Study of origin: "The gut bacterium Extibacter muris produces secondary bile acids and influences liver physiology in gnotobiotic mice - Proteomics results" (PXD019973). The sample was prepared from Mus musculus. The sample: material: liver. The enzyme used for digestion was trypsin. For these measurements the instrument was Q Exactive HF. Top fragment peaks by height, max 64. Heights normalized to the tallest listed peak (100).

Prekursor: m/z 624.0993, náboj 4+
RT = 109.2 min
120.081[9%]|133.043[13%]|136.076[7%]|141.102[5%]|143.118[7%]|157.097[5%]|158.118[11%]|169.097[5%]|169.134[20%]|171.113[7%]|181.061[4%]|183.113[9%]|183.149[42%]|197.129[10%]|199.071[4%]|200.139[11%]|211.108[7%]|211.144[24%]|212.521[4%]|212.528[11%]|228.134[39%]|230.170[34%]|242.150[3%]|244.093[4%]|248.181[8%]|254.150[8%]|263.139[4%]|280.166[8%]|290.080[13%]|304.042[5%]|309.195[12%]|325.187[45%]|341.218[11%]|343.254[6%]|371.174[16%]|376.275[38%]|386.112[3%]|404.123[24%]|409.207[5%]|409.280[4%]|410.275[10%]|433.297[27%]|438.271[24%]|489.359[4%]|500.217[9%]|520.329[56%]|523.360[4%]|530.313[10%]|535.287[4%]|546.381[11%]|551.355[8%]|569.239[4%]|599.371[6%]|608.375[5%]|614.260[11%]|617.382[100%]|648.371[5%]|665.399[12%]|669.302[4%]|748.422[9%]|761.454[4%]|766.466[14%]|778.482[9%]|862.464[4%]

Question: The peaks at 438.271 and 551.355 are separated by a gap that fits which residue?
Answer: It works out to 113.084, which fits leucine or isoleucine (L/I) (residue mass 113.084).

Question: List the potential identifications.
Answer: LNLPINIIGLAPLC[Carbamidomethyl]ENMPSGK[TMT6plex] (99%)

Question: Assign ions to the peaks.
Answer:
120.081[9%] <?>|133.043[13%] <immonium C(cam)>|136.076[7%] <?>|141.102[5%] <internal-AP-CO>|143.118[7%] <internal-IG-CO>|157.097[5%] <?>|158.118[11%] <?>|169.097[5%] <internal-AP>|169.134[20%] <?>|171.113[7%] <internal-IG>|181.061[4%] <?>|183.113[9%] <?>|183.149[42%] <internal-LP-CO>|197.129[10%] <?>|199.071[4%] <?>|200.139[11%] <a2>|211.108[7%] <b2-NH3>|211.144[24%] <internal-LP>|212.521[4%] <?>|212.528[11%] <?>|228.134[39%] <b2>|230.170[34%] <intact tag>|242.150[3%] <internal-GLA>|244.093[4%] <internal-EN>|248.181[8%] <?>|254.150[8%] <?>|263.139[4%] <?>|280.166[8%] <?>|290.080[13%] <internal-C[Carbamidomethyl]E>|304.042[5%] <?>|309.195[12%] <y4^2>|325.187[45%] <internal-NLP>|341.218[11%] <b3>|343.254[6%] <?>|371.174[16%] <internal-PLC[Carbamidomethyl]>|376.275[38%] <y1>|386.112[3%] <internal-C[Carbamidomethyl]EN-H2O>|404.123[24%] <internal-C[Carbamidomethyl]EN>|409.207[5%] <?>|409.280[4%] <?>|410.275[10%] <a4>|433.297[27%] <y2>|438.271[24%] <b4>|489.359[4%] <?>|500.217[9%] <internal-PLC[Carbamidomethyl]E>|520.329[56%] <y3>|523.360[4%] <a5>|530.313[10%] <?>|535.287[4%] <?>|546.381[11%] <?>|551.355[8%] <b5>|569.239[4%] <?>|599.371[6%] <y4-H2O>|608.375[5%] <internal-PINIIG>|614.260[11%] <internal-PLC[Carbamidomethyl]EN>|617.382[100%] <y4>|648.371[5%] <b6-NH3>|665.399[12%] <b6>|669.302[4%] <?>|748.422[9%] <y5>|761.454[4%] <b7-NH3>|766.466[14%] <?>|778.482[9%] <b7>|862.464[4%] <y6>